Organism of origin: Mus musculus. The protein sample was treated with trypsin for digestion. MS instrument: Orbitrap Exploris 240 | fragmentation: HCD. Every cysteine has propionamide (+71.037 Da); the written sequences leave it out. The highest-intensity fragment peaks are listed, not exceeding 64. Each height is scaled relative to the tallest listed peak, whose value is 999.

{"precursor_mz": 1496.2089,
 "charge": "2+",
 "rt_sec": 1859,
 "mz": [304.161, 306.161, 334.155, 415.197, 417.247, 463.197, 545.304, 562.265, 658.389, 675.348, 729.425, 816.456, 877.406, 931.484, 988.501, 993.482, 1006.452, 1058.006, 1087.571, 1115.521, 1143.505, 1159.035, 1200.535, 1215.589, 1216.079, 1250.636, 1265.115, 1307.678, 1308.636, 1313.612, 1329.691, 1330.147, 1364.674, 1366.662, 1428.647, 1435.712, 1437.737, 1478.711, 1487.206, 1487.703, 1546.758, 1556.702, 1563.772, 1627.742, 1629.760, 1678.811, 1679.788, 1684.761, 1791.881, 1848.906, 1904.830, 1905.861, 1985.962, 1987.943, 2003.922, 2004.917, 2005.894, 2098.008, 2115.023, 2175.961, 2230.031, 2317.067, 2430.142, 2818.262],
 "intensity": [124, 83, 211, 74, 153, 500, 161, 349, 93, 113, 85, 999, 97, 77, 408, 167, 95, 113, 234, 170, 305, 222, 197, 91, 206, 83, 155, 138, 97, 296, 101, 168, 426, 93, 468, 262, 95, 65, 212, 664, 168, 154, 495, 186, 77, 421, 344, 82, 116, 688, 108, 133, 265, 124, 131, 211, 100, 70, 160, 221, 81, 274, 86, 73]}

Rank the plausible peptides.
{"FWEVISDEHGIDQAGGYVGDSALQLER": "99%"}

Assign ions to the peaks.
- y7, 816.46
- y18, 1848.91
- parent-17^2, 1487.70
- b3, 463.20
- y15, 1563.77
- b12, 1428.65
- y13, 1364.67
- y16, 1678.81
- y9, 988.50
- b4, 562.27
- b9, 1143.51
- b11, 1313.61
- y22, 2317.07
- y19, 1985.96
- y14, 1435.71
- y10, 1087.57
- y22^2, 1159.04
- b20, 2175.96
- parent-18^2, 1487.21
- b18 M+1, 2004.92
- b2, 334.16
- b10, 1200.54
- b14, 1627.74
- y21^2, 1115.52
- y15-17, 1546.76
- y19^2, 993.48
- y4, 545.30
- y20, 2115.02
- y24^2, 1265.12
- b13, 1556.70
- y3, 417.25
- b18, 2003.92
- y2, 304.16
- y17, 1791.88
- y20^2, 1058.01
- b5, 675.35
- b17, 1904.83
- b7, 877.41
- b8, 1006.45
- y5, 658.39
- y23^2, 1215.59
- y23, 2430.14
- y6, 729.43
- a2, 306.16
- y11, 1250.64
- b15, 1684.76
- y21, 2230.03
- y8, 931.48
- internal WEV, 415.20

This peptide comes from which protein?
Tubulin beta-6 chain (Tubb6, Q922F4), residues 20 to 46.

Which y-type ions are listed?
y2, y3, y4, y5, y6, y7, y8, y9, y10, y11, y13, y14, y15, y16, y17, y18, y19, y20, y21, y22, y23 and y24.

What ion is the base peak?
m/z 816.456 is y7: the last 7 residues (SALQLER), charge 1+.

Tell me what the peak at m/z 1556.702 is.
That's b13 at m/z 1556.702, in other words the first 13 residues (FWEVISDEHGIDQ), charge 1+.